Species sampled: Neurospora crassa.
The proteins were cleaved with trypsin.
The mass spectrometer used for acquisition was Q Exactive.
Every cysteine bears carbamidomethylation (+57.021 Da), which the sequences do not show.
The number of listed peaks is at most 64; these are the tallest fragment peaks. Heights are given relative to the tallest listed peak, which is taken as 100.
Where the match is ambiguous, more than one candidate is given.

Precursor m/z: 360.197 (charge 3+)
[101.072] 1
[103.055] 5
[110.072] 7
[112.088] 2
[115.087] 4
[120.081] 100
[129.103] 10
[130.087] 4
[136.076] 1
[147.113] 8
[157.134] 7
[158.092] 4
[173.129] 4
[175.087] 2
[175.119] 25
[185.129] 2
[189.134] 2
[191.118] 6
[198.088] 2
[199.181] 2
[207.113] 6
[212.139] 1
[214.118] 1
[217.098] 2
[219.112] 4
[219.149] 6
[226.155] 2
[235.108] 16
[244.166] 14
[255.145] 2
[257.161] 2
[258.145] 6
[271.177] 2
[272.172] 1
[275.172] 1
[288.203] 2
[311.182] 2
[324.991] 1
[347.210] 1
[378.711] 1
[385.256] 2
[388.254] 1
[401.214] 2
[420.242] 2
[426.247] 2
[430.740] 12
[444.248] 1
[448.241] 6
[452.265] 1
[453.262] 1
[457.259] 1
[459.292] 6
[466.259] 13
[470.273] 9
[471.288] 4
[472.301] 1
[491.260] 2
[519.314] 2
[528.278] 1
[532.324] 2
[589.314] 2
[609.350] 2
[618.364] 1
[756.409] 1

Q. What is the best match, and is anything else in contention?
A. FASFRPTPR (very high)

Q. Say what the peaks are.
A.
120.08 → immonium F
175.12 → y1
235.11 → internal SF
466.26 → y8++
430.74 → y7++
470.27 → y4
207.11 → internal SF-CO
191.12 → a2
158.09 → y1-NH3
219.11 → b2
112.09 → immonium R-NH3
255.15 → y2-NH3
609.35 → y5-NH3
217.10 → internal SF-H2O
452.27 → y4-H2O
756.41 → y6-NH3
272.17 → y2
378.71 → y6-NH3++

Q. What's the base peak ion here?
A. That peak, m/z 120.081, is immonium F: the immonium ion of phenylalanine.